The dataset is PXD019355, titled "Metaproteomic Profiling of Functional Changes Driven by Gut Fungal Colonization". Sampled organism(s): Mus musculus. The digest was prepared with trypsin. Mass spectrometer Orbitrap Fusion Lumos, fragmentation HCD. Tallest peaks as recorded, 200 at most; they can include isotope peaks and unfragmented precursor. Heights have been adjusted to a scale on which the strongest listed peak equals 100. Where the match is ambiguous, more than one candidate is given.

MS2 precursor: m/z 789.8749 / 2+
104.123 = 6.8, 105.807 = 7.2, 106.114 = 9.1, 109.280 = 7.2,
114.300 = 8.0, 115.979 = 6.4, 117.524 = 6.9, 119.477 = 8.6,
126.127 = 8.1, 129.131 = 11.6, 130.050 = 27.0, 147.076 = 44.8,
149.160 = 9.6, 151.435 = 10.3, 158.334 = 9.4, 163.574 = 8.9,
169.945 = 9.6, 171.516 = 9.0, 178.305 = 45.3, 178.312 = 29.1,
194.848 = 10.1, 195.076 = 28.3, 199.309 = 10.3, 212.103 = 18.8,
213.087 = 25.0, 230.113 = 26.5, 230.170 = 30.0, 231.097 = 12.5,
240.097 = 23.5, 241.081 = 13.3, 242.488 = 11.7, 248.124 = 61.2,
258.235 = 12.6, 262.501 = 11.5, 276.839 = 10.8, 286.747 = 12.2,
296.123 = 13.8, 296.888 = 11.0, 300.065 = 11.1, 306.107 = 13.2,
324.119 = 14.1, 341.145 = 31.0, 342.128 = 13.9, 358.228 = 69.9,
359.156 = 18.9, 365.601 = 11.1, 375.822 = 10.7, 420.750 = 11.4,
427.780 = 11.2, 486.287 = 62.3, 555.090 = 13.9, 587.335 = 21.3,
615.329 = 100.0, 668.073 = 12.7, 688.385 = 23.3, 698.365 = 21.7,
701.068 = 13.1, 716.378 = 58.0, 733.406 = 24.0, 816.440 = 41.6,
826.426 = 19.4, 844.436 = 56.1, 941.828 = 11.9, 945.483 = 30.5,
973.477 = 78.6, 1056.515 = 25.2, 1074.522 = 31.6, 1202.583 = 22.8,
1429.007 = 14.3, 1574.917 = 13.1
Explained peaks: y1 +Q 147.076, y2 +T 248.124, b1 +[TMT6plex]-Q 358.228, b2 +Q 486.287, b3 +E 615.329, b4 +T 716.378, b5 +Q 844.436, b6 +E 973.477, b7 +T 1074.522, b8 +Q 1202.583, y2-H2O 230.113, y2-NH3 231.097, y3-H2O 359.156, b4-H2O 698.365, b5-H2O 826.426, b7-H2O 1056.515, a3 587.335, a4 688.385, a5 816.440, a6 945.483, whole tag 230.170, tag reporter 126.127, tag reporter 129.131
Candidates:
1. [TMT6plex]-QQETQETQETQ, probability 0.99
Chemical formula: C60[13C]4H104N17[15N]O28
Calculated mass: 1577.7372 Da
Precursor mass error: -1.2 ppm
Explained intensity: 57%
Protein match: Interferon alpha-inducible protein 27-like protein 2B (Ifi27l2b, Q8VC49)
Position in protein: 260-270
Taxon: Mus musculus
Precursor neutral mass: 1577.735 Da
Order not fixed by the main ion series: none